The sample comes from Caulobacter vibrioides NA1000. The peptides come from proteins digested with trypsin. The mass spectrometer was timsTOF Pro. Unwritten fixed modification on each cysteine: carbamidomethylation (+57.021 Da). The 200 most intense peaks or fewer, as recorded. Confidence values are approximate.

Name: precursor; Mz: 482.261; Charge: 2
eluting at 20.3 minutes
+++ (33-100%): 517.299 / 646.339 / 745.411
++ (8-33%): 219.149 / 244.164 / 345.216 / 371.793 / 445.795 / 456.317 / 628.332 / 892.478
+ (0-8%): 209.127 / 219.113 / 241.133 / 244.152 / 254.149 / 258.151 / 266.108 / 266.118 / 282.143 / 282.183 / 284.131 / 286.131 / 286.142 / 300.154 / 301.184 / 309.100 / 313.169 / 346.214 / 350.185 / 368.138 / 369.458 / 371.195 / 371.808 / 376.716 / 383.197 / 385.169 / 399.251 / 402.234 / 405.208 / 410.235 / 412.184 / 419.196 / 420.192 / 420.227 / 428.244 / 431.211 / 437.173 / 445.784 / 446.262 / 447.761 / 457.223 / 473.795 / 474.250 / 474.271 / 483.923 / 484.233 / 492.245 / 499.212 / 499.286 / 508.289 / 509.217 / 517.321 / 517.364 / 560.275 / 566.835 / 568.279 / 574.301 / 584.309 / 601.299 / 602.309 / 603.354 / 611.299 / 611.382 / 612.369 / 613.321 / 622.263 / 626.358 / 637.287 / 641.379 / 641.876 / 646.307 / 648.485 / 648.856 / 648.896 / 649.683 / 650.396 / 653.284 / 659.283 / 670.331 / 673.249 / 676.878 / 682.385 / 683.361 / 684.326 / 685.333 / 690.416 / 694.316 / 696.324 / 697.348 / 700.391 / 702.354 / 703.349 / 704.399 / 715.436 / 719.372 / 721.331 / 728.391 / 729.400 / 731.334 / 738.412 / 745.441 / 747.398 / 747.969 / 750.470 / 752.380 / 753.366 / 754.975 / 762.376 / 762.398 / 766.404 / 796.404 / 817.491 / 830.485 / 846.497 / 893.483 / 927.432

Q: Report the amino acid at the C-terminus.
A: Lysine, written K.

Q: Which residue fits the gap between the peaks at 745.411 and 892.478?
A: The gap comes to 147.067. The residue that fits is phenylalanine (F), residue mass 147.068.

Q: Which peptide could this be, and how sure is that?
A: AFVEATTPK [firm, 99%]

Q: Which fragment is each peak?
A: 745.41 is y7; 646.34 is y6; 517.30 is y5; 628.33 is y6-H2O; 244.16 is y2; 892.48 is y8; 345.22 is y3; 893.48 is y8 M+1; 446.26 is y4; 728.39 is y7-NH3; 300.15 is int VEA; 282.14 is int VEA-H2O; 729.40 is y7-NH3 M+1; 371.20 is int ATTP; 499.29 is y5-H2O; 601.30 is b6-H2O; 219.11 is b2; 702.35 is b7-H2O

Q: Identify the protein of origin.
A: Amelogenin/CpxP-related protein (CCNA_03997, A0A0H3J1T3), residues 102 to 110.

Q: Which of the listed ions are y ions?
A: y2, y3, y4, y5, y6, y7 and y8.